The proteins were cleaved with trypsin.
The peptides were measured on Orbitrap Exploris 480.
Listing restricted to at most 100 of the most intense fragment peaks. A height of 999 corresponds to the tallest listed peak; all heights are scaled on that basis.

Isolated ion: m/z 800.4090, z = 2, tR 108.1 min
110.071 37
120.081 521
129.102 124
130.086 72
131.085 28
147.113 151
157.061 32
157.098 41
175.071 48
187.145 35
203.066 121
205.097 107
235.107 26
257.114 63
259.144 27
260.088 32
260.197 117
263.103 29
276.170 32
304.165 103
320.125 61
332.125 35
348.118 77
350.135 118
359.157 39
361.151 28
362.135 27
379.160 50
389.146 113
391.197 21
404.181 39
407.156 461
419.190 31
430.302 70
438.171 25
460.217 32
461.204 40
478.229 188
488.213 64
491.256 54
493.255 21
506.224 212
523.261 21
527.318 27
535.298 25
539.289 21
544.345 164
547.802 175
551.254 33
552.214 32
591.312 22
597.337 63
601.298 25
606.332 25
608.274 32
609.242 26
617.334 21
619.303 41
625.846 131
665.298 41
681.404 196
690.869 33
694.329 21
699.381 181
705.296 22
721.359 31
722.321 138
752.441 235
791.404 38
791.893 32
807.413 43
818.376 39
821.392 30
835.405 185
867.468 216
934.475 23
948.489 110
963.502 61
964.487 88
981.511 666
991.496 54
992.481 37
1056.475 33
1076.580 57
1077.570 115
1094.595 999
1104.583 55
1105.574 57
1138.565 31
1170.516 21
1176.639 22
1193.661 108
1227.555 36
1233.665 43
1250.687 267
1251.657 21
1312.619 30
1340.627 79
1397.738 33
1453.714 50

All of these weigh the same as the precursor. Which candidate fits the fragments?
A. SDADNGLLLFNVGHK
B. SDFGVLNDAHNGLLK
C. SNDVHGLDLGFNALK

B. The number of matched b and y ions is 5 for A, 25 for B and 4 for C.

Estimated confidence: 99%
Annotated peaks: 147.113 y1, 260.197 y2, 430.302 y4, 544.345 y5, 681.404 y6, 752.441 y7, 867.468 y8, 981.511 y9, 491.256 y9^2+, 1094.595 y10, 547.802 y10^2+, 1193.661 y11, 597.337 y11^2+, 1250.687 y12, 625.846 y12^2+, 699.381 y13^2+, 203.066 b2, 350.135 b3, 407.156 b4, 506.224 b5, 619.303 b6, 1056.475 b10, 1170.516 b11, 1340.627 b13, 1453.714 b14, 129.102 y1-18, 130.086 y1-17, 527.318 y5-17, 963.502 y9-18, 964.487 y9-17, 1076.580 y10-18, 1077.570 y10-17, 539.289 y10-17^2+, 1176.639 y11-17, 1233.665 y12-17, 617.334 y12-17^2+, 690.869 y13-17^2+, 332.125 b3-18, 389.146 b4-18, 488.213 b5-18, 601.298 b6-18, 175.071 a2, 379.160 a4, 478.229 a5, 591.312 a6, 791.404 parent-18^2+, 791.893 parent-17^2+, 157.098 int. GV, 205.097 int. FG, 235.107 int. DF-28, 263.103 int. DF, 304.165 int. FGV, 320.125 int. DFG, 419.190 int. DFGV, 438.171 int. NDAH, 110.071 immonium H, 120.081 immonium F